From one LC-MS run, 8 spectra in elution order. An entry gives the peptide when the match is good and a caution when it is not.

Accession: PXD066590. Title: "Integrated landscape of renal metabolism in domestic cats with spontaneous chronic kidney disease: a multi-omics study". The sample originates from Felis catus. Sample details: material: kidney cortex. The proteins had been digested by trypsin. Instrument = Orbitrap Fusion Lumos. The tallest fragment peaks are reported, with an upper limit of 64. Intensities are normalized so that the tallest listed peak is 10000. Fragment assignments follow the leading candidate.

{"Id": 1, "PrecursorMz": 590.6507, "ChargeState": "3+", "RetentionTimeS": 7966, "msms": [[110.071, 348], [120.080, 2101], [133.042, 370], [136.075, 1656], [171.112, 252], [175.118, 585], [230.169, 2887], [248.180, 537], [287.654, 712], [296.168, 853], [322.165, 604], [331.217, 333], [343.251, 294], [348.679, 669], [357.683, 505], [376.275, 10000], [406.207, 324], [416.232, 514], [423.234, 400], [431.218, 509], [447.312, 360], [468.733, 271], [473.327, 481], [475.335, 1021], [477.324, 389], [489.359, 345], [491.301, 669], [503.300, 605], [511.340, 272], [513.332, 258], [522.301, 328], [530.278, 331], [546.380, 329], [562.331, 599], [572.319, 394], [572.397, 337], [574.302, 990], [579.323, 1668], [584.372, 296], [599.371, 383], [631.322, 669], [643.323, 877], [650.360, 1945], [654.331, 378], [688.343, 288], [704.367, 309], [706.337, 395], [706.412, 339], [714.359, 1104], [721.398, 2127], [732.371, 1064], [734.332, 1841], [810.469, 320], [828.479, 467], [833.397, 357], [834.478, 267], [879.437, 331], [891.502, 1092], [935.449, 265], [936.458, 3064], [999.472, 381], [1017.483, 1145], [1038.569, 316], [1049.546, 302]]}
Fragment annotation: y_1 +R 175.118, y_3 +FT 423.234, y_4 +V 522.301, y_5 +G 579.323, y_6 +A 650.360, y_7 +A 721.398, y_8 +L 834.478, y_9 +G 891.502, y_10 +F 1038.569, b_2 +[+229.1629]-AN[+0.9840] 416.232, b_3 +N 530.278, b_4 +T 631.322, b_5 +T 732.371, b_6 +F 879.437, b_7 +G 936.458, b_8 +L 1049.546, y_3-NH3 406.207, y_7-NH3 704.367, b_5-H2O 714.359, immonium F 120.080, intact tag 230.169
Call: [+229.1629]-AN[+0.9840]NTTFGLAAGVFTR
Certainty: 95%
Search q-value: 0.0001 | Order taken from the database: A1-N2, F13-T14

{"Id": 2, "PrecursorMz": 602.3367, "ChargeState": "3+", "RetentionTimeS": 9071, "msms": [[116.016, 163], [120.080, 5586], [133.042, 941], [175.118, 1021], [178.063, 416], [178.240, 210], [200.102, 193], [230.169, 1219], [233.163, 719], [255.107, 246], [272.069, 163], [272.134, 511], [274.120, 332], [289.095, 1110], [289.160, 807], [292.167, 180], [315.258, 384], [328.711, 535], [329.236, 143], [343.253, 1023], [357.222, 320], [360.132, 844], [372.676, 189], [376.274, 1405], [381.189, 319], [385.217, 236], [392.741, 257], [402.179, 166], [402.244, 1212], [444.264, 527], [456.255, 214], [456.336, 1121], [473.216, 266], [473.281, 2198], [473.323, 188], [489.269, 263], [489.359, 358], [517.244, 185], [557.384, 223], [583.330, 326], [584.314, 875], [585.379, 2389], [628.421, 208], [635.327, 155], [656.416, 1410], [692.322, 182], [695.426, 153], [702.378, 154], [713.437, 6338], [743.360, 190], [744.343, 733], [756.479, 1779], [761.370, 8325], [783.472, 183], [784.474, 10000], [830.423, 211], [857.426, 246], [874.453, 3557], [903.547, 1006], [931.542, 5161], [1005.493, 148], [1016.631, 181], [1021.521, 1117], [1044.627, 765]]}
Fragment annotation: y_1 +R 175.118, y_7 761.370, y_7^2 381.189, b_1 +[+229.1629]-L 343.253, b_3 +EI 585.379, b_4 +A 656.416, b_5 +G 713.437, y_7-H2O 743.360, y_7-NH3 744.343, y_7-NH3^2 372.676, b_5-H2O 695.426, a_1 315.258, a_3 557.384, a_4 628.421, internal WAGS 402.179, intact tag 230.169
Call: [+229.1629]-LEIAGMVVGQWAGSR selected as M+2
Certainty: 40%
Other candidates: other 60%

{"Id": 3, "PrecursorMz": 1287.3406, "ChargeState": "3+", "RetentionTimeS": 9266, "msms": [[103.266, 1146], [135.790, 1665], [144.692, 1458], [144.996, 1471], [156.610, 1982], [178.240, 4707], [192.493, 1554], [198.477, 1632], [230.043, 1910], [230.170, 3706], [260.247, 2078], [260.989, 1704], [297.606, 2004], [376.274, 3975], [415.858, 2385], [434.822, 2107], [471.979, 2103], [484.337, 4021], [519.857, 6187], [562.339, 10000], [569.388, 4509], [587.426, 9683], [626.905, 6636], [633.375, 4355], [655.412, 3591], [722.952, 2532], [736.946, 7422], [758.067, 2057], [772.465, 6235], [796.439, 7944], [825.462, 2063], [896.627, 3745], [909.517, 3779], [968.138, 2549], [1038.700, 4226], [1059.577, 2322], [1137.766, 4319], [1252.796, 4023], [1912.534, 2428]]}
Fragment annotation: y_1 +K[+229.1629] 376.274, y_3 +GE 562.339, y_4 +A 633.375, y_5 +Y 796.439, y_6 +I 909.517, b_1 +[+229.1629]-K[+229.1629] 587.426, b_4 +PVI 896.627, b_5^2 +A 484.337, b_6 +A 1038.700, b_6^2 519.857, b_7 +V 1137.766, b_7^2 569.388, b_8 +N[+0.9840] 1252.796, b_8^2 626.905, b_9^2 +G 655.412, b_10^2 +Y 736.946, b_11^2 +A 772.465, intact tag 230.170
Call: [+229.1629]-K[+229.1629]PVIAAVN[+0.9840]GYALGGGC[+57.0215]ELAMMC[+57.0215]DIIYAGEK[+229.1629]
Certainty: 90%
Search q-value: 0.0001 | Order taken from the database: P2-I4, L12-I24, G28-E29

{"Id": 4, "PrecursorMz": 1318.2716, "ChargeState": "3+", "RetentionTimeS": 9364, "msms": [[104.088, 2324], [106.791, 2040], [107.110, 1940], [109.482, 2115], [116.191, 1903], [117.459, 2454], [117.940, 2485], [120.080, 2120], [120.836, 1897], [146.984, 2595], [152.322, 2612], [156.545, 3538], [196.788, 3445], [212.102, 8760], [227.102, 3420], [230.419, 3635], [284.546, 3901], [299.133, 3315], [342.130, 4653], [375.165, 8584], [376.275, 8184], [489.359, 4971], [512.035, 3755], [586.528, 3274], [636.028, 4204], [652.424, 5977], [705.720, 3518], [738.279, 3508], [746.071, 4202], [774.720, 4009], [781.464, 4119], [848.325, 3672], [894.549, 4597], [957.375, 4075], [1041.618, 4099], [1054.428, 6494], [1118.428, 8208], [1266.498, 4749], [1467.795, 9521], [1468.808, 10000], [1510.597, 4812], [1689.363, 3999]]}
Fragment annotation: y_1 +K[+229.1629] 376.275, y_2 +L 489.359, y_3 +Y 652.424, y_4 +E 781.464, y_5 +L 894.549, y_6 +F 1041.618, y_10 1467.795, b_7 1118.428, b_7-CH4SO 1054.428, internal PNS 299.133, internal PED 342.130, internal PNY 375.165, immonium F 120.080, y_10 M+1 1468.808
Call: [+229.1629]-EM[+15.9949]SC[+57.0215]YSDFPFPEDC[+57.0215]PNYVPNSQFLEYLK[+229.1629] selected as M+2
Certainty: 80%
Other candidates: [+229.1629]-EM[+15.9949]SC[+57.0215]YSDFPFPEDC[+57.0215]PN[+0.9840]YVPNSQFLEYLK[+229.1629] selected as M+1 5%; other 15%

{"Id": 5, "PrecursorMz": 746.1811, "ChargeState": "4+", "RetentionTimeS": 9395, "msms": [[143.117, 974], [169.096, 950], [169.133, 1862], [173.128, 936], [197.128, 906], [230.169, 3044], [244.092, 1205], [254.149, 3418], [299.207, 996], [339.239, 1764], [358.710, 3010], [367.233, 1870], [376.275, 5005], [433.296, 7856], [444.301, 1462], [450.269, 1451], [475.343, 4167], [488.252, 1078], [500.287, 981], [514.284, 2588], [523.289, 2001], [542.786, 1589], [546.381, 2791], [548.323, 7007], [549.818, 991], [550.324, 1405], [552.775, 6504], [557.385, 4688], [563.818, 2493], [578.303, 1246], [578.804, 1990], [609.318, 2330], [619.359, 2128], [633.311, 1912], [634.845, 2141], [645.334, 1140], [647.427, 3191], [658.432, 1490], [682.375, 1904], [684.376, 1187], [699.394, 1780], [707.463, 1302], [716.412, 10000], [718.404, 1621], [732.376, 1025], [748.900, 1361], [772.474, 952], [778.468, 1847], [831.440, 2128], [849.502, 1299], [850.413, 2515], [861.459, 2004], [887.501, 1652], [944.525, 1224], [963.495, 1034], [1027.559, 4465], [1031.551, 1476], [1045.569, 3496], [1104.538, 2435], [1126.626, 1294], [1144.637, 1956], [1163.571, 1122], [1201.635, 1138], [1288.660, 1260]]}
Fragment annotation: y_1 +K[+229.1629] 376.275, y_2 +G 433.296, y_3 +N[+0.9840] 548.323, y_4 +A 619.359, y_5 +P 716.412, y_5^2 358.710, y_6 +D 831.440, y_8 +TV 1031.551, y_12^2 699.394, b_2 +[+229.1629]-TL 444.301, b_3 +I 557.385, b_4 +T 658.432, b_5 +N 772.474, b_6 +D 887.501, b_7 +G 944.525, b_8 +T 1045.569, b_9 +V 1144.637, y_9-H2O^2 563.818, b_8-H2O 1027.559, b_9-H2O 1126.626, internal PA 169.096, internal PV-CO 169.133, internal PV 197.128, internal AN[+0.9840]G 244.092, internal PVG 254.149, internal VGIP 367.233, intact tag 230.169
Call: [+229.1629]-TLITNDGTVLGVGIPVGITVDPAN[+0.9840]GK[+229.1629] selected as M+1
Certainty: 90%
Order taken from the database: T1-L2, L10-I14, P15-I18, T19-V20

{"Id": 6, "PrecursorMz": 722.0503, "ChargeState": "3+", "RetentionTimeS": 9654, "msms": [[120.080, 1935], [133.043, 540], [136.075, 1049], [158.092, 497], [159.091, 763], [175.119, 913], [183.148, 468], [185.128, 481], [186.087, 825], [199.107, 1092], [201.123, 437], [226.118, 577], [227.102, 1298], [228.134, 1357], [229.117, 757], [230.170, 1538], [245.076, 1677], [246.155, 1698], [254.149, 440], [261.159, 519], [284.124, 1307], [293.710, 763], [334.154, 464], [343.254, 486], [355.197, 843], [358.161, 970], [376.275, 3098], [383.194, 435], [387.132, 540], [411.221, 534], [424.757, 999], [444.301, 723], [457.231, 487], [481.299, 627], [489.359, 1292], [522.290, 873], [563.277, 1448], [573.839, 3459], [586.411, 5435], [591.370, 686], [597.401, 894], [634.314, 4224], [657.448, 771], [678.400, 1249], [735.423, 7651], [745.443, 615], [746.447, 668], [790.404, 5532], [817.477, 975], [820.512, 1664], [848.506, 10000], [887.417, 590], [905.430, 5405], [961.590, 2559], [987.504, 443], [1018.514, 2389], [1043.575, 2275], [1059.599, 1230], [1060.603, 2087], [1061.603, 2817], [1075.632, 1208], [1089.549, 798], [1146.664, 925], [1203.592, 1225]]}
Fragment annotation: y_1 +K[+229.1629] 376.275, y_2 +L 489.359, y_3 +P 586.411, y_3^2 293.710, y_4 +A 657.448, y_5 +C[+57.0215] 817.477, y_7 +PE 1043.575, y_7^2 522.290, b_2 +ED 245.076, b_3 +L 358.161, b_4 +V 457.231, internal PEC[+57.0215] 387.132, immonium F 120.080, immonium C(cam) 133.043, immonium W 159.091, intact tag 230.170
Call: EDLVFIFWAPEC[+57.0215]APLK[+229.1629]
Certainty: 99%
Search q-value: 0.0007 | Order taken from the database: E1-D2, F5-A9, P10-E11

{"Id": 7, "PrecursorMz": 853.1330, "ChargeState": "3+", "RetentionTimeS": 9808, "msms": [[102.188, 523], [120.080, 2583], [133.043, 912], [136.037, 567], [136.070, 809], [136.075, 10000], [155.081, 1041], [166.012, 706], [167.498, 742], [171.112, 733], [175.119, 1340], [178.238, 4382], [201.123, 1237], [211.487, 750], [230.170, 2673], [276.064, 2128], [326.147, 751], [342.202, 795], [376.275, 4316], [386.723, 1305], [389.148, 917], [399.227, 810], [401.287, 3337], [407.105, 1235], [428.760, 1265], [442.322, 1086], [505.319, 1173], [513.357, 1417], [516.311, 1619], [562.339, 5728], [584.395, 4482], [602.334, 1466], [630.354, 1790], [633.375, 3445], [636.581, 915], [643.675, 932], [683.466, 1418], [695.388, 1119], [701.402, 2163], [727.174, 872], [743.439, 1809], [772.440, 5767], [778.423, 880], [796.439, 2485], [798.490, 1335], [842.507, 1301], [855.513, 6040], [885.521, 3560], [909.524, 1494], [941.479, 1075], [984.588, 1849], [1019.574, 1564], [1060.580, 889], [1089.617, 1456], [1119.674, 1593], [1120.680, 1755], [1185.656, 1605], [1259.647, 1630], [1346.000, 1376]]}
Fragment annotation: y_1 +R 175.119, y_3 +LI 401.287, y_4 +N[+0.9840] 516.311, y_5 +N 630.354, y_6 +I 743.439, y_7 +V 842.507, y_10 +QNT 1185.656, b_4 602.334, b_5 +V 701.402, b_6 +A 772.440, b_7 +L 885.521, b_8 +V 984.588, b_10 +C[+57.0215]D 1259.647, internal N[+0.9840]LI 342.202, internal C[+57.0215]DL 389.148, immonium C(cam) 133.043, intact tag 230.170
Call: [+229.1629]-VDASVALVC[+57.0215]DLQNTVINN[+0.9840]LIR
Certainty: 98%
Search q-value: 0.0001 | Order taken from the database: V1-S4, C9-D10, Q12-T14

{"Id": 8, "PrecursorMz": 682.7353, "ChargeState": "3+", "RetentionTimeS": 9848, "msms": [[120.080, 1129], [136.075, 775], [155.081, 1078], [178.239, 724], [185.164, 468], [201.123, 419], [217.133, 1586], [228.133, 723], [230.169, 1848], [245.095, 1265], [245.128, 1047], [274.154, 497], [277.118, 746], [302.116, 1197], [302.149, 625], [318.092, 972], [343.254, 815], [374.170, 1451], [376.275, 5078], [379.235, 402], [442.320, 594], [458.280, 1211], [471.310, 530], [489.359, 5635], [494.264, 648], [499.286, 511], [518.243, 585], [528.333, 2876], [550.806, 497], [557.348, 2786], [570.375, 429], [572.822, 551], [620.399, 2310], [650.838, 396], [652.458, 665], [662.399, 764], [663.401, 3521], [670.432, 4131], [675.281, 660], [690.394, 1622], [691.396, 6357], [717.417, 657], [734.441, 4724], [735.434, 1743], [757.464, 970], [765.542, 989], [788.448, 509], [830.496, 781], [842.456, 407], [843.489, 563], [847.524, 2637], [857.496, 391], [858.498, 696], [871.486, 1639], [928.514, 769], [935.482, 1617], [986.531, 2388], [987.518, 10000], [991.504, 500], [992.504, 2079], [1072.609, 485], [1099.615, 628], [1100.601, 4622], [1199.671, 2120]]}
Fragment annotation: y_1 +K[+229.1629] 376.275, y_2 +L 489.359, y_3 +M 620.399, y_4 +N 734.441, y_5 +I 847.524, b_1 +[+229.1629]-L 343.254, b_2 +D 458.280, b_3 +V 557.348, b_4 +L 670.432, b_5 +S 757.464, b_7 +N[+0.9840]D 987.518, b_8 +L 1100.601, b_9 +V 1199.671, y_4-NH3 717.417, y_5-NH3 830.496, a_8 1072.609, internal LS 201.123, internal IN 228.133, internal SN[+0.9840]D 318.092, intact tag 230.169
Call: [+229.1629]-LDVLSN[+0.9840]DLVINMLK[+229.1629]
Certainty: 95%
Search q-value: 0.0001 | Order taken from the database: N6-D7